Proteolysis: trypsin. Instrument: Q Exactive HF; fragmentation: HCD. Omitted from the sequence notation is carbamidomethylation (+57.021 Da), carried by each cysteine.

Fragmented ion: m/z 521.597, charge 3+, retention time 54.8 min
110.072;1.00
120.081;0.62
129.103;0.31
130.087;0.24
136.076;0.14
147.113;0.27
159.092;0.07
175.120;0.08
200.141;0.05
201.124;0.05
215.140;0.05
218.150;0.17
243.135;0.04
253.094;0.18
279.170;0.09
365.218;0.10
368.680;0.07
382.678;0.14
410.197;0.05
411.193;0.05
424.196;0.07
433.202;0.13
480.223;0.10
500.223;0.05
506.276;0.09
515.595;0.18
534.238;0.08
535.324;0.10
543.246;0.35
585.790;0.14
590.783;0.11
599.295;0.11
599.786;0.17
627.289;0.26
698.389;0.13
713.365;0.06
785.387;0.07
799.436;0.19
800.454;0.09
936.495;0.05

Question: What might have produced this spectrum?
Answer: HDLNFHTYGLFAK (0.99)

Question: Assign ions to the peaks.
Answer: 147.113 is y1; 218.150 is y2; 365.218 is y3; 535.324 is y5; 698.389 is y6; 799.436 is y7; 936.495 is y8; 713.365 is y12++; 253.094 is b2; 480.223 is b4; 627.289 is b5; 382.678 is b6++; 433.202 is b7++; 543.246 is b9++; 599.786 is b10++; 129.103 is y1-H2O; 130.087 is y1-NH3; 200.141 is y2-H2O; 201.124 is y2-NH3; 424.196 is b7-H2O++; 534.238 is b9-H2O++; 590.783 is b10-H2O++; 599.295 is a5; 515.595 is prec-H2O+++; 500.223 is int(NFHT); 110.072 is imm(H); 120.081 is imm(F); 136.076 is imm(Y)

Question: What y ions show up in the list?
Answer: y1, y2, y3, y5, y6, y7, y8 and y12.

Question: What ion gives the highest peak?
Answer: The m/z 110.072 peak is imm(H), meaning the immonium ion of histidine.